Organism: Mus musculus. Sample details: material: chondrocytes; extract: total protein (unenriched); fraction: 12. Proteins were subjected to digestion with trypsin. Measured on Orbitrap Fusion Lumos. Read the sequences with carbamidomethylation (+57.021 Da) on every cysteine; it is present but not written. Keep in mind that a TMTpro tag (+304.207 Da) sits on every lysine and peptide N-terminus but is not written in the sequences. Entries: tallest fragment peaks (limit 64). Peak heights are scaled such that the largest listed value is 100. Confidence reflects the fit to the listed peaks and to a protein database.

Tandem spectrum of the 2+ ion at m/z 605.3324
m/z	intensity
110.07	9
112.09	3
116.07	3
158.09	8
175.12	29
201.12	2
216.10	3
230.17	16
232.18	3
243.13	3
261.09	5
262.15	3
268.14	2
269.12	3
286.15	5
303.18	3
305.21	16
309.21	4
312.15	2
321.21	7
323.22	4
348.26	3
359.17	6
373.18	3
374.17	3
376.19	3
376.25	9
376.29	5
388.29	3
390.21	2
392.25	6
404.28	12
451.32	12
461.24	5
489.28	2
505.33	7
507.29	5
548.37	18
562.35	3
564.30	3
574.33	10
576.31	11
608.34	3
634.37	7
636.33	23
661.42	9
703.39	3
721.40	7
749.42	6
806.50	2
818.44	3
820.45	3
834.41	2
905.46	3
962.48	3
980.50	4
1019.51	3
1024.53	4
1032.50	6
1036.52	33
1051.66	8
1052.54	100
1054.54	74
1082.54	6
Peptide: AMEIASQR
Probability: 99%
Mods: only the fixed ones
Chemical formula: C44[13C]7H89N13[15N]2O16S
Monoisotopic mass: 1208.6508 Da
Precursor mass error: -0.5 ppm
Matched intensity: 25%
Cleavages seen: 7 of 7
Species: Mus musculus
Explained peaks: 112.09 = immonium R-NH3; 158.09 = y1-NH3; 175.12 = y1; 286.15 = y2-NH3; 303.18 = y2; 305.21 = whole tag; 348.26 = a1; 373.18 = y3-NH3; 374.17 = internal MEI; 376.25 = b1; 390.21 = y3; 461.24 = y4; 489.28 = b2-H2O; 507.29 = b2; 574.33 = y5; 608.34 = a3; 636.33 = b3; 749.42 = b4; 820.45 = b5; 834.41 = y7
Probably co-isolated: SLESINSR, 2+, precursor 605.34. Ions: 262.15 = y2; 376.19 = y3; 505.33 = b2; 576.31 = y5; 634.37 = b3; 721.40 = b4; 818.44 = y7